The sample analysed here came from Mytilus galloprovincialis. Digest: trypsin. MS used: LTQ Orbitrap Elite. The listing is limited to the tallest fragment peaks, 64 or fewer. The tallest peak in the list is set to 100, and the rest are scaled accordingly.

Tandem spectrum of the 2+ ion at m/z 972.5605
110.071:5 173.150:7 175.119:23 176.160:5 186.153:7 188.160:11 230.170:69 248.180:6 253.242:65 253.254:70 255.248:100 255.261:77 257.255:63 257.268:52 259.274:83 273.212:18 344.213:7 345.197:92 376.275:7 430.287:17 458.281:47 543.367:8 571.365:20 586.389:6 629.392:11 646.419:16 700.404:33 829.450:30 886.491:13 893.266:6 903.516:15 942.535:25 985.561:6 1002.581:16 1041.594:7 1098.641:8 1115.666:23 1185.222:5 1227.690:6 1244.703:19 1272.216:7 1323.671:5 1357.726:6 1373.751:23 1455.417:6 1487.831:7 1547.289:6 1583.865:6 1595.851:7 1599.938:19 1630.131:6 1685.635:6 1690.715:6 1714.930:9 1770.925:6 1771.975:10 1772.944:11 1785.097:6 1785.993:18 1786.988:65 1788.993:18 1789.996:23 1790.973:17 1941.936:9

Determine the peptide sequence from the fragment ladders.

Given a precursor m/z of 972.5605 and a charge of 2+, the neutral mass equals 1943.106 Da.

y ions read from the C-terminal end; the starting point is water plus a proton (19.018):
y1 175.119: +156.101 = R
y3 646.419: +471.300 = maybe K(+229.16) + N; order not shown
y5 903.516: +257.097 = maybe A + W, or C(+57.02) + P, or E + Q; order not shown
y6 1002.581: +99.065 = V
y7 1115.666: +113.085 = L/I
y8 1244.703: +129.037 = E
y9 1373.751: +129.048 = E
y11 1599.938: +226.187 = a gap consistent with L/I + L/I
Remainder from the last y ion to MH+: 344.18 = D with the terminal +229.16

b-ion ladder, read starting at the N-terminus, from a single proton (1.007):
b1 345.197: +344.190 = D with the terminal +229.16
b2 458.281: +113.084 = L/I
b3 571.365: +113.084 = L/I
b4 700.404: +129.039 = E
b5 829.450: +129.046 = E
b6 942.535: +113.085 = L/I
b7 1041.594: +99.059 = V

The steps fix [TMT6plex]-DLLEELV[gap 257.097][gap 471.300]R, where a mass stands for residues that they leave open. L stands for leucine or isoleucine, which have the same mass.

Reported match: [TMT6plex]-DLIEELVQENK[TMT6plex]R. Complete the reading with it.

257.097 Da is QE, whose residues add up to 257.101.
471.300 Da is NK[TMT6plex], whose residues add up to 471.301.
Whole peptide: calculated 1943.109 Da, measured 1943.106.

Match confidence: 0.99
Peaks accounted for: y1 = 175.119 | whole tag = 230.170 | b1 = 345.197 | a2 = 430.287 | b2 = 458.281 | a3 = 543.367 | b3 = 571.365 | y3-NH3 = 629.392 | y3 = 646.419 | b4 = 700.404 | b5 = 829.450 | y5-NH3 = 886.491 | y5 = 903.516 | b6 = 942.535 | y6-NH3 = 985.561 | y6 = 1002.581 | b7 = 1041.594 | y7-NH3 = 1098.641 | y7 = 1115.666 | y8-NH3 = 1227.690 | y8 = 1244.703 | y9 = 1373.751 | y11 = 1599.938